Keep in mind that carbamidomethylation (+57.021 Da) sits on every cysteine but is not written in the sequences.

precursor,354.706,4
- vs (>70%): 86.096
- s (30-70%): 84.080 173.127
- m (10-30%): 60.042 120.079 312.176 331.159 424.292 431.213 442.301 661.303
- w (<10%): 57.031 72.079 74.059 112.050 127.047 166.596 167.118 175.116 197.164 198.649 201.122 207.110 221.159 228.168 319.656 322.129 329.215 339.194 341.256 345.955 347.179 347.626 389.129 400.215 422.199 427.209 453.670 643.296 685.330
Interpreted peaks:
* 86.096 = imm. L/I
* 173.127 = int LS-CO
* 84.080 = imm. K-NH3
* 312.176 = y2
* 331.159 = y5 2+
* 661.303 = y5
* 442.301 = b4
* 431.213 = y7 2+
* 424.292 = b4-H2O
* 120.079 = imm. F
* 72.079 = imm. V
* 427.209 = y3
* 74.059 = imm. T
* 201.122 = int LS
* 341.256 = b3
* 175.116 = y1
* 643.296 = y5-H2O
* 228.168 = b2
Candidates: {"KVLTLSLSFDHR": "99%"}
Mods: none | Formula: C64H106N18O18 | Theoretical neutral mass: 1414.7932 Da | Share of listed intensity explained: 76% | Bonds covered: 8 of 11 | Protein: 2-oxo acid dehydrogenase subunit E2 (pdhC, I3R8Q8) | Protein's organism: Haloferax mediterranei | Neutral mass: 1414.795 Da | Stretches of unproven order: K1-V2, S6-L7, S8-F9

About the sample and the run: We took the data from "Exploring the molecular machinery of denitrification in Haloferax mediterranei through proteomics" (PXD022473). Organism: Haloferax mediterranei ATCC 33500. The study characterises the membrane proteome of the haloarchaeon Haloferax mediterranei grown anaerobically with nitrate (denitrifying conditions). Membranes were solubilised with Triton X-100 into micelles, which were enriched for denitrification enzymes by two anion-exchange chromatography steps, and the crude extract and eluates were analysed by LC-MS/MS. Sample details: strain: R-4 (ATCC 33500); material: membrane fraction (detergent micelles); genotype: wild type; treatment: anaerobic with 50 mM nitrate (denitrifying); time: 6 days anaerobic incubation; medium: 20% salt water with 0.5% yeast extract; extract: Triton X-100 solubilised membrane proteins; method: reversed-phase peptide LC, positive ESI QTOF, Auto MS/MS. The peptides come from proteins digested with trypsin. Fragmentation used: CID.